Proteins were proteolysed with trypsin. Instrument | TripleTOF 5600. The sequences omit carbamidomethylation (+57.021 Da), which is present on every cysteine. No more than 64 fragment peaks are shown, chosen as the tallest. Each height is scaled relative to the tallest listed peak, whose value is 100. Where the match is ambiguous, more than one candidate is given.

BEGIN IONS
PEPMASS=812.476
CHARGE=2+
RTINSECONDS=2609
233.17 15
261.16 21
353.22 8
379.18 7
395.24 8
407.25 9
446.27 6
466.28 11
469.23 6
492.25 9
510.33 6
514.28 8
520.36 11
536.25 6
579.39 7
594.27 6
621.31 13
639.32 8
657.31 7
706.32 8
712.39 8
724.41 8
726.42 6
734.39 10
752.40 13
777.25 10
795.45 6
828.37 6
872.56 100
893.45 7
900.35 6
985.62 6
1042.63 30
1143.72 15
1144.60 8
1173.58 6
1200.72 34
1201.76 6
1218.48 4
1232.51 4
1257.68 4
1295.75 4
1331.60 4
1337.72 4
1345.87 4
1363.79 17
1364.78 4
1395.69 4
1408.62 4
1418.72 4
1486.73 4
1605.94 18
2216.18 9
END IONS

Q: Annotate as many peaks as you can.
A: 233.17 a2 | 261.16 b2 | 353.22 IPAA internal | 407.25 y3 | 520.36 y4 | 579.39 PAAILI internal | 621.31 b6-H2O | 639.32 b6 | 724.41 a7 | 734.39 b7-H2O | 752.40 b7 | 872.56 y8 | 985.62 y9 | 1042.63 y10 | 1143.72 y11 | 1200.72 y12 | 1363.79 y13 | 1364.78 y13+i

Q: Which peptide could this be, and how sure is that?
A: LFYGTGIPAAILIFK
How sure: 99%
Next best: none close

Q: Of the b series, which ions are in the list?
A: b2, b6 and b7.